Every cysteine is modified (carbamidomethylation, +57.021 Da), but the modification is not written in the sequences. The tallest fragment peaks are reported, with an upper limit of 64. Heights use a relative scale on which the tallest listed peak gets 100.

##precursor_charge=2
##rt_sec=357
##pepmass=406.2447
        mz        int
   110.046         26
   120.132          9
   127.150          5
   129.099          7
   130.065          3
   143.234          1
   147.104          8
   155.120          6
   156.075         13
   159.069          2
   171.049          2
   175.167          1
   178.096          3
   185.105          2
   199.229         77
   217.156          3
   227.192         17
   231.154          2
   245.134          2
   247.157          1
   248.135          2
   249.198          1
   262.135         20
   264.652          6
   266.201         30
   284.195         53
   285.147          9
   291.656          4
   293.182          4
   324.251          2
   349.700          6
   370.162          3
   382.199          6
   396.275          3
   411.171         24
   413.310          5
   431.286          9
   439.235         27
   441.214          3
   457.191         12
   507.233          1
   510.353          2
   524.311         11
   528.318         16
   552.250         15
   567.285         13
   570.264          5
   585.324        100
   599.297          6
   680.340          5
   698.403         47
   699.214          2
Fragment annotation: 264.652 (y4++) | 585.324 (y5) | 698.403 (y6) | 349.700 (y6++) | 284.195 (b3) | 528.318 (b5)
Match: ILGPFHK
Chance of being right: 95%
Modified residues: none
Calculated mass: 810.4752 Da
Matched intensity: 35%
Bonds covered: 4 of 6
Order taken from the database: P4-F5, H6-K7

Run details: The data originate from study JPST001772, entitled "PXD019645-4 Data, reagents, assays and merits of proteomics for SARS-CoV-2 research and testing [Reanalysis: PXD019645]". Peptides were produced with trypsin as the protease. Run on Orbitrap Fusion Lumos.